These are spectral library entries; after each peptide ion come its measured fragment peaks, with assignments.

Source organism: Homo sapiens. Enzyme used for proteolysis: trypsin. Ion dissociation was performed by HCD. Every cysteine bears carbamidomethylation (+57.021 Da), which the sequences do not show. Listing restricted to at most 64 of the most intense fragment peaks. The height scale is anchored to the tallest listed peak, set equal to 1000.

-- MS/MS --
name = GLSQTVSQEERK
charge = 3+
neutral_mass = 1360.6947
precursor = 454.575
mass | height | Ion
---: | ---: | ---:
101.072 | 117 | Q immonium
102.056 | 114 | E immonium
105.067 | 144 | 
110.072 | 323 | 
115.087 | 56 | 
120.082 | 185 | 
127.087 | 58 | 
129.067 | 67 | 
129.103 | 610 | y(1)-H2O
130.087 | 301 | y(1)-NH3
136.077 | 482 | 
141.103 | 56 | 
143.119 | 1000 | a(2)
147.114 | 436 | y(1)
155.083 | 52 | 
169.062 | 56 | 
169.098 | 53 | 
171.114 | 233 | b(2)
173.130 | 289 | 
175.088 | 51 | 
181.062 | 73 | 
185.093 | 75 | 
185.166 | 119 | 
197.130 | 92 | 
198.088 | 52 | 
199.182 | 53 | 
200.141 | 73 | 
201.125 | 154 | 
204.135 | 67 | 
212.104 | 53 | 
215.141 | 68 | 
216.099 | 262 | 
218.151 | 59 | 
229.156 | 86 | 
233.130 | 53 | 
244.167 | 207 | 
251.122 | 62 | 
258.146 | 64 | b(3)
266.162 | 56 | 
284.174 | 78 | 
299.137 | 104 | internal SQT-H2O
303.216 | 73 | y(2)
317.148 | 82 | internal SQT
353.168 | 59 | 
363.701 | 70 | 
365.169 | 150 | 
372.708 | 171 | 
376.519 | 54 | 
388.700 | 91 | y(6) 2+
432.260 | 85 | y(3)
437.203 | 76 | 
456.265 | 125 | 
469.317 | 93 | 
488.758 | 139 | y(8) 2+
544.281 | 98 | y(4)-NH3
561.306 | 84 | y(4)
561.799 | 52 | 
596.307 | 179 | y(10) 2+
647.358 | 97 | 
689.361 | 65 | y(5)
744.407 | 83 | 
776.393 | 297 | y(6)
875.464 | 97 | y(7)
976.509 | 145 | y(8)
Estimated confidence: 99%

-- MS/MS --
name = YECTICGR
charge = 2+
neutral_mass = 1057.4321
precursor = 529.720
mass | height | Ion
---: | ---: | ---:
110.072 | 310 | 
119.050 | 36 | 
129.066 | 36 | 
129.103 | 172 | 
130.087 | 29 | 
133.043 | 122 | C(cam) immonium
136.076 | 809 | Y immonium
143.082 | 25 | 
147.044 | 23 | 
147.113 | 57 | 
158.093 | 23 | y(1)-NH3
171.077 | 49 | 
173.129 | 102 | 
175.120 | 82 | y(1)
182.045 | 46 | 
187.145 | 80 | 
199.072 | 46 | 
201.124 | 160 | 
202.087 | 65 | 
217.083 | 22 | 
232.141 | 82 | y(2)
234.091 | 22 | internal CT-CO
234.145 | 30 | 
239.150 | 45 | 
244.075 | 31 | internal CT-H2O
247.109 | 22 | 
251.103 | 43 | 
256.178 | 45 | 
262.087 | 33 | internal CT
265.119 | 438 | a(2)
273.136 | 24 | 
274.187 | 23 | 
293.114 | 166 | b(2)
301.130 | 65 | 
312.157 | 33 | 
330.167 | 34 | 
344.134 | 28 | 
375.139 | 45 | 
381.176 | 31 | 
392.172 | 214 | y(3)
399.188 | 124 | 
402.284 | 25 | 
417.198 | 25 | 
445.180 | 22 | 
453.145 | 29 | b(3)
474.260 | 49 | 
502.279 | 1000 | 
505.256 | 182 | y(4)
553.324 | 23 | 
566.333 | 26 | 
602.362 | 37 | 
606.304 | 293 | y(5)
657.313 | 33 | 
694.425 | 25 | 
716.409 | 44 | 
717.411 | 45 | 
749.310 | 33 | y(6)-NH3
766.335 | 634 | y(6)
780.418 | 22 | 
795.387 | 25 | 
832.446 | 48 | 
877.367 | 50 | y(7)-H2O
895.377 | 150 | y(7)
1026.516 | 26 | 
Estimated confidence: 90%

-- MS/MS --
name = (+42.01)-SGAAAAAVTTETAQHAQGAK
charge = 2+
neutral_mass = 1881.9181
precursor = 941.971
mass | height | Ion
---: | ---: | ---:
110.072 | 40 | H immonium
129.103 | 50 | y(1)-H2O
130.087 | 38 | y(1)-NH3
147.114 | 87 | y(1)
169.062 | 78 | b(2)-H2O
187.073 | 63 | b(2)
187.108 | 141 | 
200.105 | 27 | internal AQ
214.119 | 42 | internal AAA
226.084 | 26 | 
230.115 | 73 | a(3)
240.100 | 52 | b(3)-H2O
244.094 | 33 | 
258.110 | 458 | b(3)
275.173 | 129 | y(3)
289.153 | 26 | 
311.137 | 94 | b(4)-H2O
329.147 | 829 | b(4)
357.251 | 37 | 
376.221 | 27 | 
382.172 | 62 | b(5)-H2O
386.208 | 29 | y(4)-NH3
400.185 | 967 | b(5)
400.259 | 68 | 
403.230 | 43 | y(4)
413.211 | 49 | 
453.213 | 35 | b(6)-H2O
471.223 | 1000 | b(6)
474.271 | 115 | y(5)
542.260 | 703 | b(7)
611.330 | 149 | y(6)
621.811 | 36 | y(12) 2+
641.328 | 177 | b(8)
671.344 | 78 | y(13) 2+
674.305 | 79 | 
706.866 | 49 | y(14) 2+
722.360 | 39 | y(7)-NH3
739.385 | 72 | y(7)
742.379 | 148 | b(9)
742.894 | 44 | 
750.362 | 41 | 
768.386 | 29 | 
768.897 | 31 | y(16)-H2O 2+
777.903 | 61 | y(16) 2+
810.424 | 97 | y(8)
813.419 | 57 | y(17) 2+
825.416 | 28 | b(10)-H2O
888.455 | 29 | 
899.525 | 30 | 
911.475 | 146 | y(9)
932.957 | 57 | p-H2O 2+
935.442 | 28 | 
937.478 | 30 | 
939.465 | 26 | 
1040.515 | 124 | y(10)
1141.567 | 214 | y(11)
1224.595 | 34 | y(12)-H2O
1242.615 | 475 | y(12)
1291.611 | 85 | 
1341.683 | 253 | y(13)
1343.674 | 56 | 
1412.720 | 214 | y(14)
1483.758 | 117 | y(15)
1554.799 | 41 | y(16)
Estimated confidence: 99%

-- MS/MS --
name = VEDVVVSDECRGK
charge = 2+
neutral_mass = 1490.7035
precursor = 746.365
mass | height | Ion
---: | ---: | ---:
102.056 | 48 | E immonium
105.067 | 45 | 
110.072 | 58 | 
129.103 | 82 | y(1)-H2O
130.087 | 45 | y(1)-NH3
133.044 | 56 | C(cam) immonium
147.114 | 86 | y(1)
171.150 | 67 | internal VV-CO
187.109 | 123 | y(2)-NH3
199.145 | 117 | internal VV
201.125 | 318 | a(2)
204.135 | 31 | y(2)
215.104 | 116 | internal DV
229.120 | 398 | b(2)
245.078 | 81 | internal ED
248.071 | 49 | 
260.198 | 43 | 
298.214 | 35 | internal VVV
314.172 | 135 | internal DVV
326.136 | 54 | b(3)-H2O
344.147 | 1000 | b(3)
366.180 | 26 | 
397.212 | 44 | 
398.195 | 38 | 
413.242 | 55 | internal DVVV
415.221 | 354 | a(4)
425.205 | 59 | b(4)-H2O
435.205 | 48 | 
443.216 | 614 | b(4)
469.720 | 42 | 
473.251 | 40 | 
475.724 | 52 | y(8) 2+
497.263 | 49 | 
505.737 | 28 | 
514.290 | 105 | a(5)
520.269 | 115 | y(4)
524.276 | 30 | b(5)-H2O
525.259 | 89 | y(9) 2+
542.286 | 251 | b(5)
562.758 | 33 | 
574.794 | 99 | y(10) 2+
631.321 | 52 | 
632.307 | 184 | y(11) 2+
641.357 | 38 | b(6)
649.313 | 201 | y(5)
692.348 | 35 | 
693.840 | 36 | 
696.829 | 47 | y(12) 2+
697.330 | 77 | y(12) 2+ iso1
723.277 | 44 | 
737.360 | 29 | p-H2O 2+
764.339 | 152 | y(6)
822.342 | 43 | 
833.359 | 40 | y(7)-H2O
851.372 | 664 | y(7)
921.419 | 36 | 
932.428 | 41 | y(8)-H2O
950.441 | 710 | y(8)
1031.503 | 30 | y(9)-H2O
1032.495 | 38 | 
1049.509 | 467 | y(9)
1124.514 | 51 | 
1148.579 | 54 | y(10)
1263.608 | 89 | y(11)
Estimated confidence: 99%

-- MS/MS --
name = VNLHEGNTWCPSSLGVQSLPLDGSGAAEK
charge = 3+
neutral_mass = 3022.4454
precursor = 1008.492
mass | height | Ion
---: | ---: | ---:
125.137 | 11 | 
126.908 | 13 | 
129.103 | 29 | y(1)-H2O
130.066 | 43 | y(2)-NH3 2+
133.043 | 37 | C(cam) immonium
147.113 | 15 | y(1)
147.888 | 13 | 
157.097 | 30 | internal GV
159.093 | 70 | W immonium
183.150 | 24 | 
185.092 | 29 | internal PS
198.088 | 25 | 
223.108 | 18 | 
254.114 | 36 | internal PSS-H2O
258.144 | 28 | y(2)-H2O
272.122 | 28 | internal PSS
276.156 | 24 | y(2)
296.288 | 17 | 
311.171 | 26 | 
329.185 | 26 | y(3)-H2O
347.192 | 21 | y(3)
357.214 | 31 | internal SLGV
367.196 | 31 | 
369.619 | 18 | 
407.000 | 27 | 
418.234 | 21 | y(4)
418.374 | 18 | 
475.250 | 28 | y(5)
485.273 | 25 | 
527.237 | 21 | 
528.734 | 19 | 
541.302 | 35 | 
562.283 | 21 | y(6)
593.303 | 32 | b(5)
619.305 | 180 | y(7)
636.667 | 22 | 
669.343 | 34 | 
734.330 | 107 | y(8)
829.393 | 29 | 
847.414 | 44 | y(9)
865.423 | 39 | b(8)
944.470 | 1000 | y(10)
1033.510 | 24 | 
1050.271 | 25 | 
1051.498 | 97 | b(9)
1057.548 | 115 | y(11)
1120.514 | 27 | 
1144.580 | 227 | y(12)
1194.494 | 42 | b(10)-NH3
1211.527 | 271 | b(10)
1255.615 | 98 | y(13)-NH3
1272.641 | 129 | y(13)
1371.707 | 45 | y(14)
1428.734 | 129 | y(15)
1469.626 | 28 | 
1652.762 | 30 | b(15)
1737.272 | 28 | 
1751.823 | 39 | b(16)
2398.963 | 33 | 
Estimated confidence: 99%